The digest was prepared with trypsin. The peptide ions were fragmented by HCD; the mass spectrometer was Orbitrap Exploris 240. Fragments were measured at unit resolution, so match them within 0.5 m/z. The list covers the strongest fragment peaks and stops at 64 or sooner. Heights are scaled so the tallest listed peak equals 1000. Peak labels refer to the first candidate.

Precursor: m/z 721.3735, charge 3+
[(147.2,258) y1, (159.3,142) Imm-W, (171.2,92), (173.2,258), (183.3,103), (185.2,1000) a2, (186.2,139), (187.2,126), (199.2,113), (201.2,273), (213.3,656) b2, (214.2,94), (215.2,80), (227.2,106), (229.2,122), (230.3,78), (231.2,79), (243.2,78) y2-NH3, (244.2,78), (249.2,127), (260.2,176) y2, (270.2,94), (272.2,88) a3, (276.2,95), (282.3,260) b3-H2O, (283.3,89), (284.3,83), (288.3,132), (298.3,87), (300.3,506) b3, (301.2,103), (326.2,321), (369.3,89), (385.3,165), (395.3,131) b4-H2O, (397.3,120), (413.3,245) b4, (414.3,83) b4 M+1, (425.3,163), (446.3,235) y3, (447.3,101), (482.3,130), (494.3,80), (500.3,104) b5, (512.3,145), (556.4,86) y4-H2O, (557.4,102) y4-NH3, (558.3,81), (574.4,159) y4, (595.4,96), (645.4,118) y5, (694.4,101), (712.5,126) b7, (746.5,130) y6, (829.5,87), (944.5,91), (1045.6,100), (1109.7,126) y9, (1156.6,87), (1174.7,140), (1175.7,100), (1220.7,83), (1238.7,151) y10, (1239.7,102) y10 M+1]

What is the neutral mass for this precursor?
Neutral mass: 2161.099 Da; formula: (m/z − 1.00728) × 3.

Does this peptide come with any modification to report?
Yes. Modification(s): oxidation on M13.

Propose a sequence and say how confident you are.
VISISPDLVETDM[Oxidation]TAQWLK 0.99

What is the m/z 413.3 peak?
m/z 413.3 = b4; the first 4 residues (VISI), charge 1+.

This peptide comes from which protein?
Short-chain dehydrogenase/reductase isoform X1 (406147, A0A7M7MU86), residues 920 to 938 (not unique: other genes encoding it, 1).

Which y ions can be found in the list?
y1, y2, y3, y4, y5, y6, y9 and y10.

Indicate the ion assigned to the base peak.
At m/z 185.2 the ion is a2, which denotes the first 2 residues (VI), charge 1+, minus CO.